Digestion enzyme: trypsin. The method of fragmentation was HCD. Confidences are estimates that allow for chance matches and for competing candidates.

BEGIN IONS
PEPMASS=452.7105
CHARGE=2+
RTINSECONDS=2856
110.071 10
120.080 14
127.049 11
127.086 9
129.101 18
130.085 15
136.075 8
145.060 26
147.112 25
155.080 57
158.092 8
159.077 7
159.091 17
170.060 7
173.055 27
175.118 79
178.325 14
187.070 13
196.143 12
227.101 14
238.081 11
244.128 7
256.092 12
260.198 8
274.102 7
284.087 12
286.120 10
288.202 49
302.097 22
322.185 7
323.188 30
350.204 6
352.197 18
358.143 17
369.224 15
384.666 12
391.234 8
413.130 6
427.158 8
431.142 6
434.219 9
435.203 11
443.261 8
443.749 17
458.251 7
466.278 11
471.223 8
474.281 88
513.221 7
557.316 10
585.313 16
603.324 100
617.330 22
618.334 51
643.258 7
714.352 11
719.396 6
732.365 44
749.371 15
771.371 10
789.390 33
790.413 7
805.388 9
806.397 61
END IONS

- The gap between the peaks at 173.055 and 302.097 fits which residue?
  The gap is 129.042, which matches glutamate (E), residue mass 129.043.

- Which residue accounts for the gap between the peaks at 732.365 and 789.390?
  Peak-to-peak difference 57.025; matches glycine (G), residue mass 57.021.

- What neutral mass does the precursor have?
  Take the m/z, subtract 1.00728, multiply what remains by 2, and you get 903.406 Da.

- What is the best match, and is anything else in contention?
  {"DGEEWLR": "99%"}

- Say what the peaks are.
  145.060 a(2), 158.092 y(1)-17, 159.077 int GE-28, 159.091 immonium W, 173.055 b(2), 175.118 y(1), 187.070 int GE, 274.102 a(3), 284.087 b(3)-18, 288.202 y(2), 302.097 b(3), 413.130 b(4)-18, 431.142 b(4), 474.281 y(3), 585.313 y(4)-18, 603.324 y(4), 714.352 y(5)-18, 732.365 y(5), 771.371 y(6)-18, 789.390 y(6)

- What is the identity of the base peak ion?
  What appears at m/z 603.324 is y(4), namely the last 4 residues (EWLR), charge 1+.

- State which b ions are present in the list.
  b2, b3 and b4.